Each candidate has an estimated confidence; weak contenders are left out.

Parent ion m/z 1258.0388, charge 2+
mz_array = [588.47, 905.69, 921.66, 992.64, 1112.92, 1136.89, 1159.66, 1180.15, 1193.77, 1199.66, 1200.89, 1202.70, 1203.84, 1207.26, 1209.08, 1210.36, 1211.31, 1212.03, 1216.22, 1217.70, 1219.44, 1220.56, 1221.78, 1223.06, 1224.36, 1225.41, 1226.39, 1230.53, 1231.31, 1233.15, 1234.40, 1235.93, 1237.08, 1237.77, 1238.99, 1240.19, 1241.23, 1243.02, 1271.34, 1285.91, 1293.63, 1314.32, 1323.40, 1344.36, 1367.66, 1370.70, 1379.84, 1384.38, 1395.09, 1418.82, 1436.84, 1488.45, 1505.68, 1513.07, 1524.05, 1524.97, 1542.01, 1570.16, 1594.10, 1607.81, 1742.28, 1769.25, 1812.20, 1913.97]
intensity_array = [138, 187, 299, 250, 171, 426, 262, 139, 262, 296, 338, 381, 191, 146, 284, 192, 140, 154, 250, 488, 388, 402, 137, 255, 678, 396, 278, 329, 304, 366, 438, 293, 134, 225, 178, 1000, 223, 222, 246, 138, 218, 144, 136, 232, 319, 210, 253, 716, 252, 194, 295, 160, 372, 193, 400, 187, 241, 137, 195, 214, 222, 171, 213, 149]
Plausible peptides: {"[+42.0106]-SSGANEGEAESSSGSGSSNSSTVEIR": 0.90}
Mods: acetylation on the N-terminus; Calculated monoisotopic mass: 2514.0590 Da; Share of listed intensity explained: 21%; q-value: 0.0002; Protein: Ubiquitin-like domain-containing protein (SELMODRAFT_439993, D8R8R3); Residues: 2-27; Species: Selaginella moellendorffii; Order not fixed by the main ion series: S2-E6, G7-E8, A9-E10, G14-S15, N19-R26
Fragment ions: 905.69 -> y8 | 992.64 -> y9 +S | 1136.89 -> y11 +GS | 1367.66 -> y14 +SGS | 1542.01 -> y16 +SS | 1742.28 -> y18 +AE | 1193.77 -> y25++ | 588.47 -> b6 | 1235.93 -> b13 | 1379.84 -> b15 +GS | 1436.84 -> b16 +G | 1217.70 -> b13-H2O | 1418.82 -> b16-H2O | 1237.08 -> b13 M+1

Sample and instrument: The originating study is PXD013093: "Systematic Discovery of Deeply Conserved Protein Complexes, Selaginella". The sample material stems from Selaginella moellendorffii. Sample conditions: run type: fraction series; material: green tissue; extract: native protein extract, size exclusion chromatography; fraction: SEC fraction 04. Protein cleavage by trypsin. The mass spectrometer used for acquisition was Orbitrap Fusion Lumos. Fragments were measured at unit resolution, so match them within 0.5 m/z.